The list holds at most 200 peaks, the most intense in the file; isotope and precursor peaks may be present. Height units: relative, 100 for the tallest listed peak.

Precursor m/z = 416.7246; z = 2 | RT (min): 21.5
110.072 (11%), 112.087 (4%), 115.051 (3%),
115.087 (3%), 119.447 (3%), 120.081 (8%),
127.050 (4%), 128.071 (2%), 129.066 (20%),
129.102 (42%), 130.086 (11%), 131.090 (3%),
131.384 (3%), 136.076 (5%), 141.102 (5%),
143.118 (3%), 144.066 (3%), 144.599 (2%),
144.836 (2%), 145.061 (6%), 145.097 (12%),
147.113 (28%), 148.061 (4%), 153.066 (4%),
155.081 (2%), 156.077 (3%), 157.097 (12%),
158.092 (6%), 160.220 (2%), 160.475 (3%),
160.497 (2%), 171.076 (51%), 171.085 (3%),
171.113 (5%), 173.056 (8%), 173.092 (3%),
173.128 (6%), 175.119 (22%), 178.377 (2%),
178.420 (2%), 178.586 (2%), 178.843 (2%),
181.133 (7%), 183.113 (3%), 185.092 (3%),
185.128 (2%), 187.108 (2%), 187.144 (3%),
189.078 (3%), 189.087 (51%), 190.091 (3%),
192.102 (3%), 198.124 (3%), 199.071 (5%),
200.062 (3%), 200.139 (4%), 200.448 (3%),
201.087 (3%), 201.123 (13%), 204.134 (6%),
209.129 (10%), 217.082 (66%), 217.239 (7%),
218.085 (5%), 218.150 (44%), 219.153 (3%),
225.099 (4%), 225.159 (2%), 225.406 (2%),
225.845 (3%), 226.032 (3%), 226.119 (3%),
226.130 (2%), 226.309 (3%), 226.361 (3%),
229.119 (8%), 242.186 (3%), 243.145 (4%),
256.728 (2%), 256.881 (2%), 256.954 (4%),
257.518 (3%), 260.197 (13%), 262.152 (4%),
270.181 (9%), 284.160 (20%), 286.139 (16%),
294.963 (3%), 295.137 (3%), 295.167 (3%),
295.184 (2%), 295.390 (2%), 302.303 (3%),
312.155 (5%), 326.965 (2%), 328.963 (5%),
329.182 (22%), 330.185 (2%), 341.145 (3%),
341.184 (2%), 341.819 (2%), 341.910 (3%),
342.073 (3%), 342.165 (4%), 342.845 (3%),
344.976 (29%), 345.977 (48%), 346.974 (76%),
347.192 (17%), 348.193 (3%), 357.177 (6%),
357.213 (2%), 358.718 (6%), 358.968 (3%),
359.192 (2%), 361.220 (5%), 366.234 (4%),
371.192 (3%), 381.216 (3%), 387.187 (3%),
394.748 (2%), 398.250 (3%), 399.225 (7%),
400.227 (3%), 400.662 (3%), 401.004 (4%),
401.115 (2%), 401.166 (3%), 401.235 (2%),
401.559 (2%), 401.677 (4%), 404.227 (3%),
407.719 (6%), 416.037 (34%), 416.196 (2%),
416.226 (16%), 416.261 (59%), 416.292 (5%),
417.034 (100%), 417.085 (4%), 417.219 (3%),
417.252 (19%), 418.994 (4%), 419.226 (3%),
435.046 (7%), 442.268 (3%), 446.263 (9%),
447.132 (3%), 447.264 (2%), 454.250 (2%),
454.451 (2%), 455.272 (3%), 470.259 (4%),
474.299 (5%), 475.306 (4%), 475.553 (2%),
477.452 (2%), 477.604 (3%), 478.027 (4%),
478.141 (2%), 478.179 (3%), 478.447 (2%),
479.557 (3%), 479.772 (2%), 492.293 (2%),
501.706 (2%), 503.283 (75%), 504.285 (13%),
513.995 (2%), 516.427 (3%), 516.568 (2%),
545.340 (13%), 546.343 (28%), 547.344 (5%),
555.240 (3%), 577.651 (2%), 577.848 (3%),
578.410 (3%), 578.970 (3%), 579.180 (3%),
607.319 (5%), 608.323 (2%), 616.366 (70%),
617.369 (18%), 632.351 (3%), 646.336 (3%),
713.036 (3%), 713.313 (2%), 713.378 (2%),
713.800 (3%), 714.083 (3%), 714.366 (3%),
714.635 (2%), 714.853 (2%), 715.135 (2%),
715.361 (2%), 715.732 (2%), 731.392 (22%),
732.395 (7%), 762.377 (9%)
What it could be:
- TDLGVEAK, probability 99%
Modifications: none
Molecular formula: C35H61N9O14
Error: +1.0 ppm
Protein match: Adenylate kinase (ADK1, A0A0F7SFP0)
Position in protein: 89-96
Taxon: Phaffia rhodozyma
Precursor neutral mass: 831.435 Da
Order not fixed by the main ion series: none
Peak assignments: 129.102 is y1-H2O | 130.086 is y1-NH3 | 131.090 is y1-NH3 isotope | 147.113 is y1 | 189.087 is a2 | 190.091 is a2 isotope | 199.071 is b2-H2O | 200.139 is y2-H2O | 201.123 is y2-NH3 | 217.082 is b2 | 218.085 is b2 isotope | 218.150 is y2 | 219.153 is y2 isotope | 270.181 is int. LGV | 286.139 is int. DLG | 312.155 is b3-H2O | 329.182 is y3-H2O | 330.185 is y3-H2O isotope | 347.192 is y3 | 348.193 is y3 isotope | 357.177 is int. GVEA | 359.192 is a4 | 387.187 is b4 | 399.225 is int. LGVE | 400.227 is int. LGVE isotope | 407.719 is p-H2O++ | 446.263 is y4 | 447.264 is y4 isotope | 503.283 is y5 | 504.285 is y5 isotope | 616.366 is y6 | 617.369 is y6 isotope | 713.378 is y7-H2O | 714.366 is y7-NH3 | 731.392 is y7 | 732.395 is y7 isotope

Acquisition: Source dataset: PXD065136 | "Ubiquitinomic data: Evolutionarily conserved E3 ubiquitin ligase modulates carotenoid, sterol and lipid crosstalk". Species of origin: Phaffia rhodozyma. Recorded for this sample: strain: CBS 6938; genotype: wild type; material: cells; time: 12 h culture; extract: K-ε-GG ubiquitin remnant peptide enrichment. Protein cleavage by trypsin. Mass spectrometer: Q Exactive HF-X. Fragmentation method: HCD.